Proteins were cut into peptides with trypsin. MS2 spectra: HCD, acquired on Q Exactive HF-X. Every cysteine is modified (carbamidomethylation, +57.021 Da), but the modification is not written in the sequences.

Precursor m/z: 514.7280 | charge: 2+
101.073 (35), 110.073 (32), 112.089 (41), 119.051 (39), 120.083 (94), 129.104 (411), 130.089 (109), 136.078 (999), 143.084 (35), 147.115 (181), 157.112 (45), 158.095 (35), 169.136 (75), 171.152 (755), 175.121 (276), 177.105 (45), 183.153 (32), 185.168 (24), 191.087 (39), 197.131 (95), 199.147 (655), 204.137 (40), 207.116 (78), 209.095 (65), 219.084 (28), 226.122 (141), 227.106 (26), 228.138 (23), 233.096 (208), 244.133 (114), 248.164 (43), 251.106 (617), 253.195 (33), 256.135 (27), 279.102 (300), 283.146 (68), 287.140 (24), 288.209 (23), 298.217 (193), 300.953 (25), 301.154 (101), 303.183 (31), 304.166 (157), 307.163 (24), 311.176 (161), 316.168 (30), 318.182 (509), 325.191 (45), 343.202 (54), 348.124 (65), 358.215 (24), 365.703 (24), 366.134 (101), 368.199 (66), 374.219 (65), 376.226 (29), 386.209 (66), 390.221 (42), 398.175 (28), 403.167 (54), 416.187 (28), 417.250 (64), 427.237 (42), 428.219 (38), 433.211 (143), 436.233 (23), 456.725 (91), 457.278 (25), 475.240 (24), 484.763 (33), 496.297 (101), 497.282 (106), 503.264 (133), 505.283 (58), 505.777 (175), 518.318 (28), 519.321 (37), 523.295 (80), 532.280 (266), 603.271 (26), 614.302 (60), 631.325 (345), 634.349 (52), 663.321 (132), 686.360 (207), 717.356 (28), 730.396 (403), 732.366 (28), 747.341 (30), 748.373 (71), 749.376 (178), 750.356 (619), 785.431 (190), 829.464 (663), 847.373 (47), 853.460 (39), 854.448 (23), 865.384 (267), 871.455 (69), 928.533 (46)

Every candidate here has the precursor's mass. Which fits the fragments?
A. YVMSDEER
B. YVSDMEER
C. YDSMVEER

Selected: C, YDSMVEER. Tally of matched b and y ions: 4 for A, 4 for B and 9 for C.

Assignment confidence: 99%
Ion assignments: 112.089 is imm R-NH3, 136.078 is imm Y, 157.112 is y1-H2O, 158.095 is y1-NH3, 175.121 is y1, 251.106 is a2, 279.102 is b2, 287.140 is y2-NH3, 304.166 is y2, 348.124 is b3-H2O, 366.134 is b3, 416.187 is y3-NH3, 433.211 is y3, 532.280 is y4, 663.321 is y5, 750.356 is y6, 847.373 is y7-H2O, 865.384 is y7
Likely co-fragmented peptide: VVVVQEAQR (2+, m/z 514.31): 199.147 is b2, 298.217 is b3, 303.183 is y2, 374.219 is y3, 503.264 is y4, 631.325 is y5, 730.396 is y6, 829.464 is y7, 928.533 is y8